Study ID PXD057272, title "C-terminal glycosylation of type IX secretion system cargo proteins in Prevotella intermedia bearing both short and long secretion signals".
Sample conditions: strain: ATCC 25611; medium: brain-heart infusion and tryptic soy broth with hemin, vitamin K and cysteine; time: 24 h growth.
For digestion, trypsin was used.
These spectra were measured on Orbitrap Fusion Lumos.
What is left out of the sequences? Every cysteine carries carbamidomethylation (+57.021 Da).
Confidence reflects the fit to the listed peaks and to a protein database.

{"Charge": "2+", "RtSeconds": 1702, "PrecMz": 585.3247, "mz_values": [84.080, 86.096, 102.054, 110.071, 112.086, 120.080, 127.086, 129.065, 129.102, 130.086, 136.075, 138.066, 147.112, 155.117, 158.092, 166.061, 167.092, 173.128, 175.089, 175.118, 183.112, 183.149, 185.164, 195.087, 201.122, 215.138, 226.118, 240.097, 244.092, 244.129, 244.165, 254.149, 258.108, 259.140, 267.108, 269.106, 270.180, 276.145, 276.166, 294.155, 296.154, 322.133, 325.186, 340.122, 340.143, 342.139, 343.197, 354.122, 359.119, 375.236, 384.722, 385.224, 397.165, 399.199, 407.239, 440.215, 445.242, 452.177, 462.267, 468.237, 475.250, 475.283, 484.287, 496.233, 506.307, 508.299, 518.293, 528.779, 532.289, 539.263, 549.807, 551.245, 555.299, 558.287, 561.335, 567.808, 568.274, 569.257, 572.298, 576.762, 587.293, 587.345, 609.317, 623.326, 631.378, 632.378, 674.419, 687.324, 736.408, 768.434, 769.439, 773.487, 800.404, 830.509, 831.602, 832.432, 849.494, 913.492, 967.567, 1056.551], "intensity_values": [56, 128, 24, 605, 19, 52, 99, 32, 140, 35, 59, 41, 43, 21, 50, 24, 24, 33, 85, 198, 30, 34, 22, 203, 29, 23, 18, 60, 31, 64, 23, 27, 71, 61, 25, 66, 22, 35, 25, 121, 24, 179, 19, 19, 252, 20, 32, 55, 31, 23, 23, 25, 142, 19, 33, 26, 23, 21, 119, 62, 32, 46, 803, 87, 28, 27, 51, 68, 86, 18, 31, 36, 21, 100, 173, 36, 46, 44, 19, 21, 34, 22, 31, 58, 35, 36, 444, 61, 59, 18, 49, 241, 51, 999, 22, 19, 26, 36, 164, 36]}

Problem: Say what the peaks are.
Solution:
175.118	y1
276.166	y2
375.236	y3
462.267	y4
561.335	y5
674.419	y6
773.487	y7
830.509	y8
967.567	y9
484.287	y9++
549.807	y10++
340.143	b3
397.165	b4
496.233	b5
609.317	b6
158.092	y1-NH3
259.140	y2-NH3
445.242	y4-NH3
475.283	y9-H2O++
322.133	b3-H2O
296.154	b6-H2O++
175.089	a2
468.237	a5
167.092	int HG-CO
173.128	int VT-CO
183.112	int VT-H2O
195.087	int HG
201.122	int VT
269.106	int MH
270.180	int GVL
294.155	int HGV
407.239	int HGVL
86.096	L/I immonium
110.071	H immonium
112.086	R-NH3 immonium

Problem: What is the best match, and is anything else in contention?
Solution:
1) AMHGVLVSVTR (0.99)
Likely also present: EQIIDLM[Oxidation]HR [z=2] - b2 258.108, y4 572.298, y5 687.324, y6 800.404, y7 913.492